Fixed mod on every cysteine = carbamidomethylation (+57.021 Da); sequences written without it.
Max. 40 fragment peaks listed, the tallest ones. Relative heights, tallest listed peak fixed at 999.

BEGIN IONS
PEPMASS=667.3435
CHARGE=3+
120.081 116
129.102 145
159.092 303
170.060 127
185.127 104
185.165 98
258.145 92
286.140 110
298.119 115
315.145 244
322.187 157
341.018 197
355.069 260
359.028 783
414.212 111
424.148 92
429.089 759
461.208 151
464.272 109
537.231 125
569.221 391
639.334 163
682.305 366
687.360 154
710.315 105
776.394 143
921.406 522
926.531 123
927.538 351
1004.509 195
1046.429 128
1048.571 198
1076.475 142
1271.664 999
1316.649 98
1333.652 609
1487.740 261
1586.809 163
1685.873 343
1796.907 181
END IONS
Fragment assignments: 159.092 = immonium W; 185.127 = y1; 298.119 = b2-NH3; 315.145 = b2; 414.212 = b3; 639.334 = y5; 776.394 = y6; 1004.509 = y8; 1271.664 = y11; 1487.740 = y13; 1586.809 = y14; 1685.873 = y15; 1796.907 = y16-NH3
Proposed peptides: {"WQVVDTPGILDHPLEDR(+10.01)": "very high, 99%"}
Modified residues: a heavy SILAC label on R17
Theoretical neutral mass: 1999.0039 Da
Precursor error: +2.4 ppm
Explained intensity: 34%
Bonds covered: 8 of 16
Neutral mass: 1999.009 Da

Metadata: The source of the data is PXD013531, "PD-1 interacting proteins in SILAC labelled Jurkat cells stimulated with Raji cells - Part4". The sample analysed here came from Homo sapiens. Enzymatic digestion was performed using trypsin. Mass spectrometer used: Orbitrap Fusion Lumos. Charge deconvolution was applied to those fragments whose charge was readable.